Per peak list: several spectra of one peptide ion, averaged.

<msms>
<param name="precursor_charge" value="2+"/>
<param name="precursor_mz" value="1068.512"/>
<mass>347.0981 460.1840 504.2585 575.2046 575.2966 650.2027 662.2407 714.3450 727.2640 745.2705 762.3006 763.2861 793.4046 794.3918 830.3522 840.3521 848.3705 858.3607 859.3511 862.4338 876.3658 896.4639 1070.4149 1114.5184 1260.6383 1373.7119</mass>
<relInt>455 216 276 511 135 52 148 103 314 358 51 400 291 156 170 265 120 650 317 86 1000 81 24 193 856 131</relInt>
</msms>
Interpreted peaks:
- 504.2585: y4
- 575.2966: y5 +A
- 793.4046: y7 +FA
- 1260.6383: y12
- 1373.7119: y13 +L
- 347.0981: b3 +AN(deam)C(cam)
- 460.1840: b4 +I
- 575.2046: b5 +D
- 662.2407: b6 +S
- 763.2861: b7 +T
- 876.3658: b8 +L
- 745.2705: b7-H2O
- 858.3607: b8-H2O
- 859.3511: b8-NH3
- 848.3705: a8
Possible sequences:
* AN(deam)C(cam)IDSTLPAEAVFAAEVEK (0.90)
PTMs: deamidation on N2 and carbamidomethylation on C3

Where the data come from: Sampled organism(s): Zea mays. The data were collected using CID fragmentation.